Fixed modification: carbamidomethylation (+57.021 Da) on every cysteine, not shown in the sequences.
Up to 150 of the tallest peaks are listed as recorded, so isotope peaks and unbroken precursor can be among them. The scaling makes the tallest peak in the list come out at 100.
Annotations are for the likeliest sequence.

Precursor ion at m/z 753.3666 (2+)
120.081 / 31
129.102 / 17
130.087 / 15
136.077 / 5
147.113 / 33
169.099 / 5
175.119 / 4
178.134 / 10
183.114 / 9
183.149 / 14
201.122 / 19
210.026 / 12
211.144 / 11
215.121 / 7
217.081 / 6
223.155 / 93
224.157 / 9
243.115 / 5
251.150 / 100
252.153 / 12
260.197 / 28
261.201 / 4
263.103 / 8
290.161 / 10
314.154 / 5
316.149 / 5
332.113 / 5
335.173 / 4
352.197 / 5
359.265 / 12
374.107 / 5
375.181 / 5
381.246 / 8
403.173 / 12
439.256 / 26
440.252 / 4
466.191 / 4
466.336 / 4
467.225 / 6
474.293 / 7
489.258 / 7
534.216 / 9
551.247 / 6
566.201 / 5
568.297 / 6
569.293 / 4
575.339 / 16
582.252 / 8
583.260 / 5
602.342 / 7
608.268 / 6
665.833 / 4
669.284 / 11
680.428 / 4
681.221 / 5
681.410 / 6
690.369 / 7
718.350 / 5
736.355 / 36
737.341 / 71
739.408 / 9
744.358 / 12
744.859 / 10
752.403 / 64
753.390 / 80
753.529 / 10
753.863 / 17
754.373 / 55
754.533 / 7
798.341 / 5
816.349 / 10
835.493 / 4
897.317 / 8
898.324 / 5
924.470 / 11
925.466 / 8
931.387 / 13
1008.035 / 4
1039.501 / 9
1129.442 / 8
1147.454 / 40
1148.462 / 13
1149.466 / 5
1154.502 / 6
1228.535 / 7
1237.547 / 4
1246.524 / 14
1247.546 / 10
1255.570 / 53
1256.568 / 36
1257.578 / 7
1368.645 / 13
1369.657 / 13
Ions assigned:
147.113,y1 +K
260.197,y2 +L
359.265,y3 +V
474.293,y4 +D
575.339,y5 +T
690.369,y6 +D
924.470,y8 +SF
1039.501,y9 +D
1255.570,y11 +TD
1368.645,y12 +L
251.150,b2 +HL
352.197,b3 +T
467.225,b4 +D
582.252,b5 +D
669.284,b6 +S
816.349,b7 +F
931.387,b8 +D
466.191,b8^2+
1147.454,b10 +TD
1246.524,b11 +V
129.102,y1-18
130.087,y1-17
1237.547,y11-18
798.341,b7-18
1129.442,b10-18
223.155,a2
744.358,prec-18^2+
217.081,int TD
263.103,int FD
316.149,int TDV
120.081,Imm-F
224.157,a2 isotope
252.153,b2 isotope
261.201,y2 isotope
583.260,b5 isotope
744.859,prec-18^2+ isotope
925.466,y8 isotope
1148.462,b10 isotope
1149.466,b10 2nd isotope
1256.568,y11 isotope
1257.578,y11 2nd isotope
1369.657,y12 isotope
Proposed peptide: HLTDDSFDTDVLK
Est. probability: 90%
Mods: none
Intensity explained: 53%
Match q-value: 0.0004
Taxon: Escherichia coli
Precursor neutral mass: 1504.719 Da
Peptide ends: one end was not made by the enzyme

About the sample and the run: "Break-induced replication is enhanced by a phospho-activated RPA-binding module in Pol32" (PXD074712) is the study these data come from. Species listed for the study: Escherichia coli and Saccharomyces cerevisiae. Sample conditions: material: recombinant Trx-Pol32 RBM (aa 248-264) fusion protein expressed in E. coli; treatment: in vitro kinase reaction with TAP-tagged Rim11. The digest was prepared with trypsin. Spectra from Orbitrap Exploris 480, fragmentation method HCD.